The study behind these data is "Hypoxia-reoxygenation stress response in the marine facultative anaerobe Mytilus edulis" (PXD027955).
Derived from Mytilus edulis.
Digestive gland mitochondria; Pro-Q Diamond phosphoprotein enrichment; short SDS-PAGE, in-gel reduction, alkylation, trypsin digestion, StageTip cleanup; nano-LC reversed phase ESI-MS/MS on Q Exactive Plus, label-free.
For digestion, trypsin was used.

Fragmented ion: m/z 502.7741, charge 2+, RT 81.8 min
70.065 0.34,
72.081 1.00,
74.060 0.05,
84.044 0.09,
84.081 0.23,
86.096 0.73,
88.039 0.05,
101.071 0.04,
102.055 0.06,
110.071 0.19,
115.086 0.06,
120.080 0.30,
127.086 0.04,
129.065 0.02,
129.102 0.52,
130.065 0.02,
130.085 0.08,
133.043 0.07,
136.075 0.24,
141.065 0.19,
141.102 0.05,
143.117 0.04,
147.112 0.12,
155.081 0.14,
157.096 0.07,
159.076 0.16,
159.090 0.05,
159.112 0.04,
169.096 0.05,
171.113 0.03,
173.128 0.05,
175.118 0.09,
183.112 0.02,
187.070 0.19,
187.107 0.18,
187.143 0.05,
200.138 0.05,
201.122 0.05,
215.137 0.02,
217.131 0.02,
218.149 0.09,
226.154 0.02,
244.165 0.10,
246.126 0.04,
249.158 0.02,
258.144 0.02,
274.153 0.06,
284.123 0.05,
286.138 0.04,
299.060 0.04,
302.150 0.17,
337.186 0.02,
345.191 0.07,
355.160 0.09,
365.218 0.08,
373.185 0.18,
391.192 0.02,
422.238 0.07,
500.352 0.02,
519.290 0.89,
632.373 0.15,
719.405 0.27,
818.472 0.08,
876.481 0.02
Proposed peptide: ADVSLPGFAK
Estimated probability: 99%
Next best: none close
Theoretical neutral mass: 1003.5338 Da | Mass error: -0.2 ppm | Explained intensity: 76% | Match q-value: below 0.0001 | Protein match: Ferritin (MEDL_21004, A0A8S3RBE3) | Taxon: Mytilus edulis | Precursor neutral mass: 1003.534 Da | Order taken from the database: A1-D2
Ion assignments:
72.081,imm(V)
519.290,y5
86.096,imm(L/I)
129.102,y1-H2O
70.065,imm(P)
120.080,imm(F)
719.405,y7
84.081,imm(K-NH3)
187.070,b2
187.107,internal VS
373.185,internal PGFA
302.150,internal PGF
159.076,a2
632.373,y6
155.081,internal PG
147.112,y1
218.149,y2
355.160,b4-H2O
130.085,y1-NH3
818.472,y8
365.218,y3
422.238,y4
169.096,internal VS-H2O
88.039,imm(D)
200.138,y2-H2O
201.122,y2-NH3
127.086,internal PG-CO
286.138,b3
159.112,internal VS-CO
258.144,a3